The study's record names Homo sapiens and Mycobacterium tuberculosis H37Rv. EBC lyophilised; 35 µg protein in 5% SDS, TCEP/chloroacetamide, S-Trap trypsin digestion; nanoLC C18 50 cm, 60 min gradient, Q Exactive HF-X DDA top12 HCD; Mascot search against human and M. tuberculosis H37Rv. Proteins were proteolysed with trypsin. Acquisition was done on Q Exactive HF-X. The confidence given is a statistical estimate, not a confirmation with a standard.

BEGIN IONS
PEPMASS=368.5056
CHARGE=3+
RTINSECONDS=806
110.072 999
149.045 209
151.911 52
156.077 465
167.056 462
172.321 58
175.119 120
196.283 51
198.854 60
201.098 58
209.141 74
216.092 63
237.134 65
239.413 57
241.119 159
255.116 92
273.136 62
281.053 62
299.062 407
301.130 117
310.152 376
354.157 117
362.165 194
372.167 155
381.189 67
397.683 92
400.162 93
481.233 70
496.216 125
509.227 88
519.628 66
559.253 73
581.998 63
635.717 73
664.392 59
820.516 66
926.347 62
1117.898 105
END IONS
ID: HYAHVDAPGH
Certainty: 0.99
Other candidates: n/a
PTMs: none
Calculated monoisotopic mass: 1102.4944 Da
Explained intensity: 56%
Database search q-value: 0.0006
Protein: Elongation factor Tu (tuf, P9WNN1)
Taxon: Mycobacterium tuberculosis
Peaks accounted for: Imm-H = 110.072, y1 = 156.077, y3 = 310.152, b6^2 = 362.165, b3 = 372.167, y5 = 496.216, b3-H2O = 354.157, b2 = 301.130, b7^2 = 397.683, b4^2 = 255.116, b4 = 509.227, int. HV-CO = 209.141, a4 = 481.233, y4 = 381.189, int. HV = 237.134, a2 = 273.136